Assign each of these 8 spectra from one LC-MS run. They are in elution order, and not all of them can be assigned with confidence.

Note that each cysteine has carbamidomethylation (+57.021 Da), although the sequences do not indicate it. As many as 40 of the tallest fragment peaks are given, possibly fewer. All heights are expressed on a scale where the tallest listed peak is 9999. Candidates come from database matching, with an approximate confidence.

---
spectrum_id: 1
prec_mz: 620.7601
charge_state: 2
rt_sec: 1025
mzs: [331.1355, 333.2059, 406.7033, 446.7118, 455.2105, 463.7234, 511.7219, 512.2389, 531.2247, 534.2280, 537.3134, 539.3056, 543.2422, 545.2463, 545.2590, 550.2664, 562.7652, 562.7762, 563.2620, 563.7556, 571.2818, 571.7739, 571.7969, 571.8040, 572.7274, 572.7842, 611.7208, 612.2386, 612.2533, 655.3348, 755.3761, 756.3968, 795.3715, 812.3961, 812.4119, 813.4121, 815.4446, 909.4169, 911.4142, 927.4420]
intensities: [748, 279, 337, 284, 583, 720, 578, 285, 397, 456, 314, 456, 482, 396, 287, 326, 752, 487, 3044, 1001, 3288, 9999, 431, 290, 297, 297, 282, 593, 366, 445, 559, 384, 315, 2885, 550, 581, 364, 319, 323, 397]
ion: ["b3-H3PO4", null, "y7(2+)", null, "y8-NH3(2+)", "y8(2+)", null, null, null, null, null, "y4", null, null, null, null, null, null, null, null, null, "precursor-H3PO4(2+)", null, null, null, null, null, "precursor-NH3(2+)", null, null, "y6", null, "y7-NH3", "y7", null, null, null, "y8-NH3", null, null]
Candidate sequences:
1. S(ph)FNGTDNHIR, probable
Mass error: +1.8 ppm

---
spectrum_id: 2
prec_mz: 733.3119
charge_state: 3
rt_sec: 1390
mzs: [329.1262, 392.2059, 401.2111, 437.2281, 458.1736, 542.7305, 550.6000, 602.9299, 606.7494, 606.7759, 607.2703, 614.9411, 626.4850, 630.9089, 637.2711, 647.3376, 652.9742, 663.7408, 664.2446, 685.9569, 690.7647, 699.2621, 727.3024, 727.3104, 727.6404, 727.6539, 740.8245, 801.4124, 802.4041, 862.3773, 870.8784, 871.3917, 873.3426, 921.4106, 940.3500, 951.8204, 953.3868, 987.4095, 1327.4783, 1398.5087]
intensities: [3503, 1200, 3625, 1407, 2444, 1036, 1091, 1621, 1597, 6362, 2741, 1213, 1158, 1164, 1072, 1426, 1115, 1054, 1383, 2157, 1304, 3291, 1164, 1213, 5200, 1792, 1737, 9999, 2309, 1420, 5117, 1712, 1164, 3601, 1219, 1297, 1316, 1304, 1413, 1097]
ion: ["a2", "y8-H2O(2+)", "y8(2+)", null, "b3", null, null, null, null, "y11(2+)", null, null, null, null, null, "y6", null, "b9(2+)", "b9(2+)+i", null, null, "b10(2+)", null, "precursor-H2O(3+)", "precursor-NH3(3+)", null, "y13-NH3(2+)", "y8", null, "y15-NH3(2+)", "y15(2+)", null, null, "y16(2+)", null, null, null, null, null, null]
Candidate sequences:
1. Y(ph)LTNEREPY(ph)APGTEGNVK, probable
Mass error: +0.4 ppm

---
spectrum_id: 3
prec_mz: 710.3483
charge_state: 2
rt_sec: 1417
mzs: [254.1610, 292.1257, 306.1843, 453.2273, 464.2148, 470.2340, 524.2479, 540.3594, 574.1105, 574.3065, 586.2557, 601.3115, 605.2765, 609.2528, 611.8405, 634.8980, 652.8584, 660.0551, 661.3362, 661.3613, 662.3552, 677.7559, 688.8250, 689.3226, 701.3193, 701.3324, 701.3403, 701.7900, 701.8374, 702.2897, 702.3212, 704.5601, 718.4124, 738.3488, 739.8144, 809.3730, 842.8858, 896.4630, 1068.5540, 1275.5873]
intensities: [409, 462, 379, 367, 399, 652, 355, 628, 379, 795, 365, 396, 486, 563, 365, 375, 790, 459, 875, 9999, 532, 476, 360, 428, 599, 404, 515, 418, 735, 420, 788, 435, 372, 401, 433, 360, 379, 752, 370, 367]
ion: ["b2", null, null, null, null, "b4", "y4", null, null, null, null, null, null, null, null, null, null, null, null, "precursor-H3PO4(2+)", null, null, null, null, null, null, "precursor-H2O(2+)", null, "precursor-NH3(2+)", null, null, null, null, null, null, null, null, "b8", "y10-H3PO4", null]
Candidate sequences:
1. RPESPSEIS(ph)PIK, probable
Mass error: +1.0 ppm

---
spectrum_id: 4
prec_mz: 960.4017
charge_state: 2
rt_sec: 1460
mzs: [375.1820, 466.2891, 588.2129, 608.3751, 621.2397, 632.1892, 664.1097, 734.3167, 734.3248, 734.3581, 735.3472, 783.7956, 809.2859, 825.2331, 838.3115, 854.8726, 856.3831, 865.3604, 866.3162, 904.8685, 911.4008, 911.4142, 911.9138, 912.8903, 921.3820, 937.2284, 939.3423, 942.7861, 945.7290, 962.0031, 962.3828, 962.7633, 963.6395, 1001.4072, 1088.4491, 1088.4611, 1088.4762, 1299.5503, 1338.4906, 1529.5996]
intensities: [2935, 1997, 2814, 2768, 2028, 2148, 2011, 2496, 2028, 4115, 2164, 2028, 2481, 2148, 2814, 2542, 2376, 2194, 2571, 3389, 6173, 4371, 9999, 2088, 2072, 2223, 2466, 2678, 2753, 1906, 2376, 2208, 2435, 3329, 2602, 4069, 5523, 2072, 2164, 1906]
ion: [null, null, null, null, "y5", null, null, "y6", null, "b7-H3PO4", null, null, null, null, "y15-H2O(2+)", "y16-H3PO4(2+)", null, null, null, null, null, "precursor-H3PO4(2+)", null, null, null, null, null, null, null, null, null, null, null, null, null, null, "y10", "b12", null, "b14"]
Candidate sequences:
1. ILEDHGS(ph)PAGEIDDEDK, probable
Mass error: +2.9 ppm

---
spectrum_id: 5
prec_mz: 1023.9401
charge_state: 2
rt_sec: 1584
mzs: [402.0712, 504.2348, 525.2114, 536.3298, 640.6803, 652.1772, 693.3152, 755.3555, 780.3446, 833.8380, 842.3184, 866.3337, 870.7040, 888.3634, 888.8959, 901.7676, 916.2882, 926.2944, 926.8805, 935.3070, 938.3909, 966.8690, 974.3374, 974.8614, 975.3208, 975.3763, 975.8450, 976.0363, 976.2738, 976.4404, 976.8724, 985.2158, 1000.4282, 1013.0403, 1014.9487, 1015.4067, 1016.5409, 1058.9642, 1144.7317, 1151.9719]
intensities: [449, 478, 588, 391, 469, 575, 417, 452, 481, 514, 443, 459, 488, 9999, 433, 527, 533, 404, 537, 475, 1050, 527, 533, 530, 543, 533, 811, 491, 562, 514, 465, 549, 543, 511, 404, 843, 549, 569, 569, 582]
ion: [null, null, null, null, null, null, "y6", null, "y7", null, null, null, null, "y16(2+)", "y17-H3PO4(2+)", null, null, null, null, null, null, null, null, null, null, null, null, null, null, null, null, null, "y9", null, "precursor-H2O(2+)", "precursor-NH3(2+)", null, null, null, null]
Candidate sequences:
1. TAVPPLS(ph)EGDGYSSENTSR, probable
Mass error: +3.8 ppm

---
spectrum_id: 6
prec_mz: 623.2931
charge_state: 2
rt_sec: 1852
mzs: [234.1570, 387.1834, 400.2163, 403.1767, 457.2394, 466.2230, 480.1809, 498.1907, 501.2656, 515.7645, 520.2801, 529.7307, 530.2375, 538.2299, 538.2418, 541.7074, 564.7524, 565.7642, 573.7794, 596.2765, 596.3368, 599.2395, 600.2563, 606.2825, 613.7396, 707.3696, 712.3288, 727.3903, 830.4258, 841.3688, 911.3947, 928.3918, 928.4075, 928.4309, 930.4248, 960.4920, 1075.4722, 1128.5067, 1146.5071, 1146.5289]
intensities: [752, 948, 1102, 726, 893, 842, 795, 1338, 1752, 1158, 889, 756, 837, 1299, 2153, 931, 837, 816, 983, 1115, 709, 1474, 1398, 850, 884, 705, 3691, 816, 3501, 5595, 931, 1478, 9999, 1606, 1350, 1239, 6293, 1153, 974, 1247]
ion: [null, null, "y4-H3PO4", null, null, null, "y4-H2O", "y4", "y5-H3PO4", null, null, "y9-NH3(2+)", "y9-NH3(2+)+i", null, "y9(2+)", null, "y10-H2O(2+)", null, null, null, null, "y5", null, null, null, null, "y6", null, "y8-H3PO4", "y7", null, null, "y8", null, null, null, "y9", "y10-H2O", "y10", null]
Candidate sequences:
1. VAFSEITS(ph)PSK, possible
2. VAFSEITSPS(ph)K, possible
Localization is not certain.

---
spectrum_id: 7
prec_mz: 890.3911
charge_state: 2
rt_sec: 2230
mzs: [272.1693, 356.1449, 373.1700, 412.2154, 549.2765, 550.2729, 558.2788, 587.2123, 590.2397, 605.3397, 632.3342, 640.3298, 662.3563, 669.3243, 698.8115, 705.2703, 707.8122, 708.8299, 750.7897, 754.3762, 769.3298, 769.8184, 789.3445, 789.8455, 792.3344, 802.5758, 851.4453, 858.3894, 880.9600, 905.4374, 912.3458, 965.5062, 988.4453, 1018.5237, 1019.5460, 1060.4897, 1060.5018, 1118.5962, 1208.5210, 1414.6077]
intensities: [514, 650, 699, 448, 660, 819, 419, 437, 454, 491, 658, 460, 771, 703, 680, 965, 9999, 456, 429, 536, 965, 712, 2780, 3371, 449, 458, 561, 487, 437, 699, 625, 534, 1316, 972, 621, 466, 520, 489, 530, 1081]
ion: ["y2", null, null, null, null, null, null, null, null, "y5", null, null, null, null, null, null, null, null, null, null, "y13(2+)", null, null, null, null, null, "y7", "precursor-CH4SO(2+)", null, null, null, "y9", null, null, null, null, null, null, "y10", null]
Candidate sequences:
1. EIAEEY(ph)GGVM(ox)VSFPR, probable
Mass error: +5.1 ppm

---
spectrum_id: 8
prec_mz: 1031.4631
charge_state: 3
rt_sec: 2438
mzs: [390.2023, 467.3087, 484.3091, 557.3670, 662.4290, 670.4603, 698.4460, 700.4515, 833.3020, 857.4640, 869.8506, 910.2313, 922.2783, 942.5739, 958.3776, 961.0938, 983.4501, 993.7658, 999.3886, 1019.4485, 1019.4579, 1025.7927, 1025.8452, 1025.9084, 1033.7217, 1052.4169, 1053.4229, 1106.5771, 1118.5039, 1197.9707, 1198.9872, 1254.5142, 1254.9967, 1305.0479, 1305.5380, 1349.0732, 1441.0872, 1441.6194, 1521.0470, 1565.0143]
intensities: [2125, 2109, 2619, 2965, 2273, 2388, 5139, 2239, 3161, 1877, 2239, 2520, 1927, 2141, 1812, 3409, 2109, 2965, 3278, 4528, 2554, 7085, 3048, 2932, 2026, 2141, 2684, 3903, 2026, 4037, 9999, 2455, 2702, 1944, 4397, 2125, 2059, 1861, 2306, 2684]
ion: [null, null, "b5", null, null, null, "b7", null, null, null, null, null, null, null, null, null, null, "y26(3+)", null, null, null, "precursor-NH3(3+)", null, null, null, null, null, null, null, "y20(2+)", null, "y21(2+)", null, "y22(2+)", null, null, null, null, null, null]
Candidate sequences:
1. LVIASTLYEDGTLDDGEY(ph)NPTDDRPSR, unlikely
2. LVIASTLY(ph)EDGTLDDGEYNPTDDRPSR, unlikely
Localization is not certain.

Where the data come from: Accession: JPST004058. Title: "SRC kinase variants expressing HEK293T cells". Sample organism: Homo sapiens. The peptides result from digestion with trypsin.